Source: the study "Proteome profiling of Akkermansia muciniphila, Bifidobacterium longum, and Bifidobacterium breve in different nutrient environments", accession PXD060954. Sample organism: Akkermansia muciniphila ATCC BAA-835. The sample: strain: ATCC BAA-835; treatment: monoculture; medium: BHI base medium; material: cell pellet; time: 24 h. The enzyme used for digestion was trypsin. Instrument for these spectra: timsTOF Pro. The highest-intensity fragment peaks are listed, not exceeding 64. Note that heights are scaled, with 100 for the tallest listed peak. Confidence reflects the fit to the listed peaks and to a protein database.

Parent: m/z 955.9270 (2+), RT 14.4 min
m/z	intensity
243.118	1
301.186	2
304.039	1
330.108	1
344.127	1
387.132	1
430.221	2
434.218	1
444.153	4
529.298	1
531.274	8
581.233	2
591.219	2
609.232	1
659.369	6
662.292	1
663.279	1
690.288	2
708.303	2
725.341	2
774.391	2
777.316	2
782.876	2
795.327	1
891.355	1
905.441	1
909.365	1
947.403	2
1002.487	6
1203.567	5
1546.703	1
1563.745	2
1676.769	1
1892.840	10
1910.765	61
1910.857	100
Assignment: ESMGGFVSNPMDKPEASK [90%]
PTMs: none; Formula: C80H127N21O29S2; Calculated monoisotopic mass: 1909.8550 Da; Precursor mass error: -8.1 ppm; Share of listed intensity explained: 65%; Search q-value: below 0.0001; Protein match: Hyalurononglucosaminidase (Amuc_0052, B2ULA9); Residues: 365-382; Species: Akkermansia muciniphila
Interpreted peaks: b3-H2O 330.108 | int(PMD) 344.127 | b4-H2O 387.132 | y4 434.218 | b5-H2O 444.153 | y5 531.274 | a6 581.233 | b6-H2O 591.219 | b6 609.232 | y6 659.369 | b7-H2O 690.288 | b7 708.303 | y13^2+ 725.341 | y7 774.391 | b8-H2O 777.316 | b8 795.327 | b9-H2O 891.355 | y8 905.441 | b9 909.365 | precursor-NH3^2+ 947.403 | y9 1002.487 | y11 1203.567 | y15-NH3 1546.703 | y15 1563.745 | y16-H2O 1676.769 | precursor 1910.857